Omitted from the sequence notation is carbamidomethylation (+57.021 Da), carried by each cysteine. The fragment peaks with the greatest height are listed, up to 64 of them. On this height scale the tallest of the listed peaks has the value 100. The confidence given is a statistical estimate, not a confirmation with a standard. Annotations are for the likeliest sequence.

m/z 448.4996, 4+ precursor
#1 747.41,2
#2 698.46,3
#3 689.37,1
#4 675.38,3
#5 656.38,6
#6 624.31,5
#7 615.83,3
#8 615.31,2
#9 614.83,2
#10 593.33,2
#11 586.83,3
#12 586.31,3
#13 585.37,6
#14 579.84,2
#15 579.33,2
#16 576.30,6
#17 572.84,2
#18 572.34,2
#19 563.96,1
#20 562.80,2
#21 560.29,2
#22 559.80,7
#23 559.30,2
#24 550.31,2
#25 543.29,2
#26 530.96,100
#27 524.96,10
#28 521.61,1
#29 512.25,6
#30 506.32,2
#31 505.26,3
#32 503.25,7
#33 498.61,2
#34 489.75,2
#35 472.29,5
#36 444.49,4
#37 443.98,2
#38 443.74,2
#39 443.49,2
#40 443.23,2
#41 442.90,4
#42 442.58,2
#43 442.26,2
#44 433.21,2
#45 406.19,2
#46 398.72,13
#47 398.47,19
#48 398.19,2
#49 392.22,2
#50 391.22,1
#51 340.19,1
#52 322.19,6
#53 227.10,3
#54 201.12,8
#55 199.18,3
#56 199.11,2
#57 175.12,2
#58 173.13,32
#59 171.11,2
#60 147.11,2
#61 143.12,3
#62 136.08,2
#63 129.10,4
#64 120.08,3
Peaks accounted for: a2 173.13; y1 175.12; b2 201.12; y15^4 398.47; y15^4 isotope 398.72; y4 472.29; y14^3 498.61; y15^3 530.96; y10^2 562.80; y5 585.37; y12^2 675.38; y6 698.46; y14^2 747.41
Proposed peptide: SLPGSPKDSSHLLSPLR - near certain
Modified residues: none
Formula: C78H131N23O25
Theoretical neutral mass: 1789.9686 Da
Matched intensity: 57%
Order not shown by the fragments: S1-L2, G4-S5, P6-K7, D8-H11, S14-L16

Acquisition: Fragmentation: HCD. Origin: chemical peptide synthesis.